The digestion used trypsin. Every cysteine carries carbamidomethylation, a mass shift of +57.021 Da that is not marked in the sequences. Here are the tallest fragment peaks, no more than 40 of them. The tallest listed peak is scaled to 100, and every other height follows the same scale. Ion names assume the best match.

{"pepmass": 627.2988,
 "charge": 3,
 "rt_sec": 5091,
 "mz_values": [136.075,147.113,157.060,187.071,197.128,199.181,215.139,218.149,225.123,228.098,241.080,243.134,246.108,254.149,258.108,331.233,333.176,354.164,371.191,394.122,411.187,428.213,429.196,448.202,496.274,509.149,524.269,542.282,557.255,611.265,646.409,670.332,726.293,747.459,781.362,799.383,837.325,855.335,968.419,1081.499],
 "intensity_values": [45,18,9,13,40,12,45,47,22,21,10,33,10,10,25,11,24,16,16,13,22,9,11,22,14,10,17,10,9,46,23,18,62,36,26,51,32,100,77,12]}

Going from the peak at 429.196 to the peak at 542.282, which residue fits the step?
With a residue mass of 113.084, leucine or isoleucine (L/I) matches the gap of 113.086.

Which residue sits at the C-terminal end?
K, that is, lysine.

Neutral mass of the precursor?
It is 1878.875 Da, since (m/z − 1.00728) × 3 gives that value.

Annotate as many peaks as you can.
855.335 [y7]; 968.419 [y8]; 726.293 [y6]; 799.383 [b7]; 218.149 [y2]; 611.265 [y5]; 136.075 [Imm-Y]; 215.139 [a2]; 243.134 [b2]; 837.325 [y7-H2O]; 258.108 [int. QE]; 333.176 [y3]; 411.187 [b4-H2O]; 225.123 [b2-H2O]; 448.202 [y4]; 147.113 [y1]; 524.269 [b5-H2O]; 371.191 [int. IQE]; 354.164 [b3-H2O]; 187.071 [int. EG]; 394.122 [int. DYD]; 1081.499 [y9]; 429.196 [b4]; 542.282 [b5]; 509.149 [int. DYDD]; 428.213 [int. EGIQ]

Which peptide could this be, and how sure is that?
EIEGIQELLEDYDDAK
Confidence: high

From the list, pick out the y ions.
y1, y2, y3, y4, y5, y6, y7, y8 and y9.

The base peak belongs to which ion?
At m/z 855.335: y7, corresponding to the last 7 residues (EDYDDAK), charge 1+.

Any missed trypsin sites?
No, none.

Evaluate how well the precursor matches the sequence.
Calculated m/z: 627.2984; error: +0.6 ppm.